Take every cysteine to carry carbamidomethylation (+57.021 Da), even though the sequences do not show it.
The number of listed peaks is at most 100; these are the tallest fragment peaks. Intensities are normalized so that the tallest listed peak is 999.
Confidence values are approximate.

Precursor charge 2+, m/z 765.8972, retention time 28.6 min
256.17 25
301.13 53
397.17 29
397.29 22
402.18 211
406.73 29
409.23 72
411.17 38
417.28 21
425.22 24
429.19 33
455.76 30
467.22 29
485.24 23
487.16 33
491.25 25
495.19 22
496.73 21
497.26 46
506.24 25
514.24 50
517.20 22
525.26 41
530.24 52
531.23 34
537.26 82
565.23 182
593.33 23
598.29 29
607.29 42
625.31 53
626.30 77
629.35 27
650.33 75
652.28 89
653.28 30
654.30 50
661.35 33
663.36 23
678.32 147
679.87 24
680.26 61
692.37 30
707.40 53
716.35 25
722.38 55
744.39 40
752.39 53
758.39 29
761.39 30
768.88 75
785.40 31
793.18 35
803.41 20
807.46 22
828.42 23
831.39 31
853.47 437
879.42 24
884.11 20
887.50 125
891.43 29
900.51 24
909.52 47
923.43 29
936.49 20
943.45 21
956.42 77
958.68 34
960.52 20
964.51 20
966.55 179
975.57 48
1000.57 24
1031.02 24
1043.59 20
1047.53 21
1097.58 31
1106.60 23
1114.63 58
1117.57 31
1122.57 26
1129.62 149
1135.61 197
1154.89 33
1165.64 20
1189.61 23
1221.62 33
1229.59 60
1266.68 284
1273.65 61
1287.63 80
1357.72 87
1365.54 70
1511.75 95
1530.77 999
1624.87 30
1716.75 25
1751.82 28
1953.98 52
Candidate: TYHYLPFSLPHR 0.75; or other 0.25
Fragment ions: 402.18 is b3; 409.23 is y3; 565.23 is b4; 650.33 is a5; 678.32 is b5; 853.47 is y7; 966.55 is y8; 1122.57 is b9; 1129.62 is y9; 1266.68 is y10

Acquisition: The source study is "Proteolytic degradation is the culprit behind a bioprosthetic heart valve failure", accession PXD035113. Source species: Homo sapiens. Protease for the digest: trypsin. The instrument in this experiment was maXis.